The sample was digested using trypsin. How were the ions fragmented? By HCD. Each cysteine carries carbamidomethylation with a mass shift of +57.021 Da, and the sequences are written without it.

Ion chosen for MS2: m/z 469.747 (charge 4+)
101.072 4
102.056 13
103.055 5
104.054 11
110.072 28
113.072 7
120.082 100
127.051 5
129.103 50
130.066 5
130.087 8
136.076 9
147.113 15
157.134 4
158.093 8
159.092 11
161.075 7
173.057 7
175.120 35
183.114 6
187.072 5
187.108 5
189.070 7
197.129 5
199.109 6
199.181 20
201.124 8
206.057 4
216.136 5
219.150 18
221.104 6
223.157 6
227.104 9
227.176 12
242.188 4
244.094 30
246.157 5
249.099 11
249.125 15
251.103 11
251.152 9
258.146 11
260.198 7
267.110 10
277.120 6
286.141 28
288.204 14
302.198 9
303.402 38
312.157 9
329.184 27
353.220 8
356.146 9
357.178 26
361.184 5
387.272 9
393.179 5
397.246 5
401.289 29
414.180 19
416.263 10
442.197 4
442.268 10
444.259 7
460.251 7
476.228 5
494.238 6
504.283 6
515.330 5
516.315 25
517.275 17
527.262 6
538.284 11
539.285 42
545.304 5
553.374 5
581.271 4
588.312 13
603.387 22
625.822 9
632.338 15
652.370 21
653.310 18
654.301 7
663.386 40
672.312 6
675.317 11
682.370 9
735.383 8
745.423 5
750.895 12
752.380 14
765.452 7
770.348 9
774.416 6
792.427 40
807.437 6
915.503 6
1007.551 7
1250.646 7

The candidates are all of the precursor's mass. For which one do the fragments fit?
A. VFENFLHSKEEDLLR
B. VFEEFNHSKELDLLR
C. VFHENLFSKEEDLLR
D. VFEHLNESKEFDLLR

D. Number of matched b and y ions: 5 for A, 5 for B, 5 for C and 12 for D.

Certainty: confident, 99%
Ions assigned: imm E = 102.056; imm H = 110.072; imm F = 120.082; y1-NH3 = 158.093; y1 = 175.120; a2 = 219.150; y2 = 288.204; int LNE = 357.178; y3 = 401.289; int FEH = 414.180; int EHLN = 494.238; y8^2 = 504.283; y4 = 516.315; int FEHL = 527.262; y10^2 = 625.822; y5 = 663.386; b11-NH3^2 = 672.312; y11^2 = 682.370; y12^2 = 750.895; y6-H2O = 774.416; y6 = 792.427; y8 = 1007.551; y10 = 1250.646